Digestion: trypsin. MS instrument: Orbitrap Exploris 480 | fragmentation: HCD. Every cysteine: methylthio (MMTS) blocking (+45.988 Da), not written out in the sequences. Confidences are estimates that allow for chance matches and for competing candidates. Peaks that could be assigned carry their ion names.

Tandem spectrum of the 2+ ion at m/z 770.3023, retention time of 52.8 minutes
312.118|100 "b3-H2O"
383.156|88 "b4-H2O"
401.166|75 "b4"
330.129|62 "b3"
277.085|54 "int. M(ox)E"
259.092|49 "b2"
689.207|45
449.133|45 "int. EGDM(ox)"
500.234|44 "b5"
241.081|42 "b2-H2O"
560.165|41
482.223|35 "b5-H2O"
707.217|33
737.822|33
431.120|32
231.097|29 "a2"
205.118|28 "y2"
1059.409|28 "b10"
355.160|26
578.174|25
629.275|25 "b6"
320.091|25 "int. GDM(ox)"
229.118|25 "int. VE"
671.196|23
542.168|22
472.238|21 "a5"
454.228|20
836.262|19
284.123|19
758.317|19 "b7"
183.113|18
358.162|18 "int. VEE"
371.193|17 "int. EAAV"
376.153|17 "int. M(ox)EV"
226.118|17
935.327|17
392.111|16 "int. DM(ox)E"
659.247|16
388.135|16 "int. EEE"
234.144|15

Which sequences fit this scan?
EEAAVEEEGDM(ox)EVS
Match probability: 99%

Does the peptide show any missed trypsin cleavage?
No.

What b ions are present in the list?
b2, b3, b4, b5, b6, b7 and b10.

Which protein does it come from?
RRM domain-containing protein (AXG93_412s1230, A0A176VMV3), residues 593 to 606; it is shared, with other genes numbering 1.

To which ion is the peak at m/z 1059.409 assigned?
The ion b10 gives the peak at m/z 1059.409; it corresponds to the first 10 residues (EEAAVEEEGD), charge 1+.